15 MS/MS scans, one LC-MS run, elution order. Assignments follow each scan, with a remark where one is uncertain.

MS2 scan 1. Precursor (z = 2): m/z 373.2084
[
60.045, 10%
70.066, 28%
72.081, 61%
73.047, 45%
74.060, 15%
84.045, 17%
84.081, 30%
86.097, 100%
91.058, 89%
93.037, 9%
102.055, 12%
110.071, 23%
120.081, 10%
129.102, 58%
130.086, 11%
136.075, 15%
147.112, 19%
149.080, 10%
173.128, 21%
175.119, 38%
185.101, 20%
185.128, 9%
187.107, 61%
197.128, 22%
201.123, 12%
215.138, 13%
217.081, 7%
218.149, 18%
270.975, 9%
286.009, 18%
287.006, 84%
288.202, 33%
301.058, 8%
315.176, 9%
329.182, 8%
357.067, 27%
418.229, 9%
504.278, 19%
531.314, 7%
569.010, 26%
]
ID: DVLAEAK [likely, 80%]
Precursor neutral mass: 744.402 Da
Identified fragments:
[
60.045, 10% <none>
70.066, 28% <none>
72.081, 61% <imm V>
73.047, 45% <none>
74.060, 15% <none>
84.045, 17% <imm E-18>
84.081, 30% <imm K-17>
86.097, 100% <imm L/I>
91.058, 89% <none>
93.037, 9% <none>
102.055, 12% <imm E>
110.071, 23% <none>
120.081, 10% <none>
129.102, 58% <y1-18>
130.086, 11% <y1-17>
136.075, 15% <none>
147.112, 19% <y1>
149.080, 10% <none>
173.128, 21% <none>
175.119, 38% <none>
185.101, 20% <none>
185.128, 9% <none>
187.107, 61% <a2>
197.128, 22% <none>
201.123, 12% <y2-17>
215.138, 13% <none>
217.081, 7% <none>
218.149, 18% <y2>
270.975, 9% <none>
286.009, 18% <none>
287.006, 84% <none>
288.202, 33% <none>
301.058, 8% <none>
315.176, 9% <none>
329.182, 8% <y3-18>
357.067, 27% <none>
418.229, 9% <y4>
504.278, 19% <none>
531.314, 7% <y5>
569.010, 26% <none>
]

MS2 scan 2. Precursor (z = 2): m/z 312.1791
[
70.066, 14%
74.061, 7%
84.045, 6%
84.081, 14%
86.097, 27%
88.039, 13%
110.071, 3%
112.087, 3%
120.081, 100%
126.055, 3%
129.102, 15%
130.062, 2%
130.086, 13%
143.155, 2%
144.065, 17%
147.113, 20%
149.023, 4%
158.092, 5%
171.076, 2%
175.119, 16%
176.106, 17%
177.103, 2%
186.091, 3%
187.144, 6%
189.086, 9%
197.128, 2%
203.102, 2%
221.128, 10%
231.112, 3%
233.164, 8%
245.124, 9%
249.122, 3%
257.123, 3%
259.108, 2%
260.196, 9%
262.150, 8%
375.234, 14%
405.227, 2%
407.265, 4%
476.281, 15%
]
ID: unidentified
Precursor neutral mass: 622.344 Da

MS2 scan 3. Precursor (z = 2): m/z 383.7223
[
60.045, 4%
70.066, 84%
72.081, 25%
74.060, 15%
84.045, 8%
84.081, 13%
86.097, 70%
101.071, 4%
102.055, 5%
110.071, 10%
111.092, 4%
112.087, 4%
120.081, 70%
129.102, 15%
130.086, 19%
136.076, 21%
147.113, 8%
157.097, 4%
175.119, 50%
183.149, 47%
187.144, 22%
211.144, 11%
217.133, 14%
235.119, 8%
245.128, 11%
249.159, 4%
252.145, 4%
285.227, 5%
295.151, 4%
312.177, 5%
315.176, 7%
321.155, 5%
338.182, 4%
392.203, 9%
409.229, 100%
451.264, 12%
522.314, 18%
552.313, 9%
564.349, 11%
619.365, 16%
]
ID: not identified
Precursor neutral mass: 765.430 Da

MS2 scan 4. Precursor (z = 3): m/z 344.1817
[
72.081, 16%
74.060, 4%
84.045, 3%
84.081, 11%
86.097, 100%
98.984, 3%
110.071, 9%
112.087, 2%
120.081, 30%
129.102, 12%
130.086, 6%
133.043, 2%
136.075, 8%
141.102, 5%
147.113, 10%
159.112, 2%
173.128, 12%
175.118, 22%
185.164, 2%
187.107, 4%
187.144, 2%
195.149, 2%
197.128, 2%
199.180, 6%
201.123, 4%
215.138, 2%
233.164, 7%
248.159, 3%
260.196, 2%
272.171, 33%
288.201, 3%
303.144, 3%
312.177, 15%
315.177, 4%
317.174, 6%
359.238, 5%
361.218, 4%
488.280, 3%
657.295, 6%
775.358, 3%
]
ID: unidentified
Precursor neutral mass: 1029.523 Da

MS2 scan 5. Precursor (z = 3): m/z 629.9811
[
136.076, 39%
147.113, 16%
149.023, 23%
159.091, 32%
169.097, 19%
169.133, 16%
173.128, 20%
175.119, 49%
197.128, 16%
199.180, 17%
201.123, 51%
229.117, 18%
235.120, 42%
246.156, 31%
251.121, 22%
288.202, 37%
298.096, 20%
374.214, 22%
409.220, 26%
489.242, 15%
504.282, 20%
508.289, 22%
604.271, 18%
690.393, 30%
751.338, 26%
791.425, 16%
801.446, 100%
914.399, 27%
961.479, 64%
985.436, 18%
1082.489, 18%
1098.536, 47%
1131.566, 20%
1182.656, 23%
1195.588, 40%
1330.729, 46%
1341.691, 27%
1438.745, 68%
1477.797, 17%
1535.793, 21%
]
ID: no reliable match
Precursor neutral mass: 1886.921 Da

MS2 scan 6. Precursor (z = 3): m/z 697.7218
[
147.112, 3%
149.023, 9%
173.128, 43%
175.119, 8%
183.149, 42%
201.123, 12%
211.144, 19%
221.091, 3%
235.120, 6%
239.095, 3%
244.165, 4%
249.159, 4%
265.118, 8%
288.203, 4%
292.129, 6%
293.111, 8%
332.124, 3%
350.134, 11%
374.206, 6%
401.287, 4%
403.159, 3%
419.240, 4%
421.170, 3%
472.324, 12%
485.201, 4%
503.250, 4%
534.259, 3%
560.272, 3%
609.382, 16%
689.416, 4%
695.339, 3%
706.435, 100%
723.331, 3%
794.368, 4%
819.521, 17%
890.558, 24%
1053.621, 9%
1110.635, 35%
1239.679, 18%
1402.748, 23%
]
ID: unidentified
Precursor neutral mass: 2090.144 Da

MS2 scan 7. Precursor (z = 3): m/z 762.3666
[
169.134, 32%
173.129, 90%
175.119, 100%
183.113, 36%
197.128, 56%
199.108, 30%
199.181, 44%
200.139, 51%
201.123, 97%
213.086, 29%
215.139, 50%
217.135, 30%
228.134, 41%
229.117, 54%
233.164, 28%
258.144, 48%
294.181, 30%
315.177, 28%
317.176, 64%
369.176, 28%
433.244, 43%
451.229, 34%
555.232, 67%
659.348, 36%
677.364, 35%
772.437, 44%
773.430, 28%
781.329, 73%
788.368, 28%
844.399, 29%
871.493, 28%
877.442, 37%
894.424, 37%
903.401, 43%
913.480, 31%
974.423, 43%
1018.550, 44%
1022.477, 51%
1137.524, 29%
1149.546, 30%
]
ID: SLHGC(+57.02)PELQLDEDLMISAQK as its M+1 isotope [probable, 90%]
Precursor neutral mass: 2284.078 Da (M+1 peak)
Identified fragments:
[
169.134, 32% <none>
173.129, 90% <a2>
175.119, 100% <none>
183.113, 36% <b2-18>
197.128, 56% <none>
199.108, 30% <none>
199.181, 44% <none>
200.139, 51% <none>
201.123, 97% <b2>
213.086, 29% <none>
215.139, 50% <none>
217.135, 30% <none>
228.134, 41% <none>
229.117, 54% <LD internal>
233.164, 28% <none>
258.144, 48% <y2-17>
294.181, 30% <none>
315.177, 28% <none>
317.176, 64% <none>
369.176, 28% <none>
433.244, 43% <y4>
451.229, 34% <none>
555.232, 67% <b5>
659.348, 36% <y6-18>
677.364, 35% <y6>
772.437, 44% <y7-18>
773.430, 28% <y7-17>
781.329, 73% <b7>
788.368, 28% <none>
844.399, 29% <none>
871.493, 28% <none>
877.442, 37% <none>
894.424, 37% <b8>
903.401, 43% <none>
913.480, 31% <none>
974.423, 43% <none>
1018.550, 44% <none>
1022.477, 51% <b9>
1137.524, 29% <none>
1149.546, 30% <y10>
]

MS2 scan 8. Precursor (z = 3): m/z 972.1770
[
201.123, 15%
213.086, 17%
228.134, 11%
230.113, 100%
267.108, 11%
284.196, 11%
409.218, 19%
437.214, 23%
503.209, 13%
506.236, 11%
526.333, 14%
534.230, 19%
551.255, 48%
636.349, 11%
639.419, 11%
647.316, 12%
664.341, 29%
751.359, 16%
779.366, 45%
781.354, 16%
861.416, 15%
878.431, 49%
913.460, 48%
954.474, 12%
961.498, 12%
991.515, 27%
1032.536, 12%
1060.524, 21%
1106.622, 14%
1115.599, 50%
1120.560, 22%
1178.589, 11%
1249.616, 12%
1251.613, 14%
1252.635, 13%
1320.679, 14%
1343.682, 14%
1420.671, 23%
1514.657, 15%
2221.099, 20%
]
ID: no reliable match
Precursor neutral mass: 2913.509 Da

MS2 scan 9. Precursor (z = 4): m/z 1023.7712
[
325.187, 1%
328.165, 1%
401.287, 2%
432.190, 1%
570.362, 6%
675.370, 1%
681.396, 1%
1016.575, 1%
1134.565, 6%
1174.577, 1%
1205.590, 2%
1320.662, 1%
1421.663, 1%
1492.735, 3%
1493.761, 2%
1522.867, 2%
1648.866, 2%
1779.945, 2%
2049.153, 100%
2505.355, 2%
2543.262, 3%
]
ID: not identified
Precursor neutral mass: 4091.056 Da

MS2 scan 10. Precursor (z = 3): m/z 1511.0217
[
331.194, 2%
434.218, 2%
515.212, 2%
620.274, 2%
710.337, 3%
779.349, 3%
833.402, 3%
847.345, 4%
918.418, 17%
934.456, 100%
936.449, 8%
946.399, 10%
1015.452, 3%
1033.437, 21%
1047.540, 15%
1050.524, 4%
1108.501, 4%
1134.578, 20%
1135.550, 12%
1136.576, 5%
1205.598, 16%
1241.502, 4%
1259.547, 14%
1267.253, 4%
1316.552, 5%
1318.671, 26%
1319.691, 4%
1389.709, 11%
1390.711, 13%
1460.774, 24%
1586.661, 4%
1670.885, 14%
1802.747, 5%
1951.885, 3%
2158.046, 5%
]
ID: no peptide assigned
Precursor neutral mass: 4530.043 Da

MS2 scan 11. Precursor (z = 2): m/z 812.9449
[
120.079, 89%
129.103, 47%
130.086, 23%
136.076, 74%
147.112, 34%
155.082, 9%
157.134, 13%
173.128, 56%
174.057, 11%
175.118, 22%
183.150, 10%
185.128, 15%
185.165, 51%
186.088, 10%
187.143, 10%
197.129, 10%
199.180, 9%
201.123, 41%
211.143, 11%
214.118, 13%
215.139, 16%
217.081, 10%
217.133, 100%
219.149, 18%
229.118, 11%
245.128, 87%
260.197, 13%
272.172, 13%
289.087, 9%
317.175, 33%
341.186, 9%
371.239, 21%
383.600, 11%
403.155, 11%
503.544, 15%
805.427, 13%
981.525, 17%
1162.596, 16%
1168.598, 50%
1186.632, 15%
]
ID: unassigned
Precursor neutral mass: 1623.875 Da

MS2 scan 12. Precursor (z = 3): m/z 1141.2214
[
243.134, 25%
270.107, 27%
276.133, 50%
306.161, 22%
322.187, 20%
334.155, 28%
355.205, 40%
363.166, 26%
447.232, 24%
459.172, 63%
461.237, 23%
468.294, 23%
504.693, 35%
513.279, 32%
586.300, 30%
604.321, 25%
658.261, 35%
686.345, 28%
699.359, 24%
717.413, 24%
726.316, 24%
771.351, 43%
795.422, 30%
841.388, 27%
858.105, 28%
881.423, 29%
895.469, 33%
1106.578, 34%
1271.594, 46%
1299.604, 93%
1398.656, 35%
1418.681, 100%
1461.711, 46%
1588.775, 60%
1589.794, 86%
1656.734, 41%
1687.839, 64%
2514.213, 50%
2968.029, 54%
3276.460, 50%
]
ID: no confident match
Precursor neutral mass: 3420.642 Da

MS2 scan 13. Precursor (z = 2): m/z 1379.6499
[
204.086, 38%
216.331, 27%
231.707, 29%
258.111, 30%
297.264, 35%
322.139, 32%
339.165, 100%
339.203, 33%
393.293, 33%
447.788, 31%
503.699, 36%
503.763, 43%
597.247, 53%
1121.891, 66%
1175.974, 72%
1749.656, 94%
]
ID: no confident match
Precursor neutral mass: 2757.285 Da

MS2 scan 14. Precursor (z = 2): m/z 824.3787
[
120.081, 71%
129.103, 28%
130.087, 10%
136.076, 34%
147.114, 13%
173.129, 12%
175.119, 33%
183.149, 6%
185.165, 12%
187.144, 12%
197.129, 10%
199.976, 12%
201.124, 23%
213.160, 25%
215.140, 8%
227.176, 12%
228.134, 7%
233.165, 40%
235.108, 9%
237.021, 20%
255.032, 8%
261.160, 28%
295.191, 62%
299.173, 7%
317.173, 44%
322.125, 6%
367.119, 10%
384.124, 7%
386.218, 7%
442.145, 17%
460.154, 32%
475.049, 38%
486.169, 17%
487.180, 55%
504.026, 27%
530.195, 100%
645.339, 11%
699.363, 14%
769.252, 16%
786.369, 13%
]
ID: no peptide assigned
Precursor neutral mass: 1646.743 Da

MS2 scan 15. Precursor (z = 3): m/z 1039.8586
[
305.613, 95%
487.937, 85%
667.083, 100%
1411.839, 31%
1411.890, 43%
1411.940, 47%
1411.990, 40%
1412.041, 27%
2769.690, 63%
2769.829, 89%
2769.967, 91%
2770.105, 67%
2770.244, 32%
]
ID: no reliable match
Precursor neutral mass: 3116.554 Da

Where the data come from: The material is from Schistosoma mansoni. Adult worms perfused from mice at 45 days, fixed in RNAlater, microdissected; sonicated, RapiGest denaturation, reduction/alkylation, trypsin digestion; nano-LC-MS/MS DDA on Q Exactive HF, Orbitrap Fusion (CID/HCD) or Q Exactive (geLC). Sample details: material: male head; time: adult, 45 days after mouse infection; sex: male. Proteolytic enzyme: trypsin.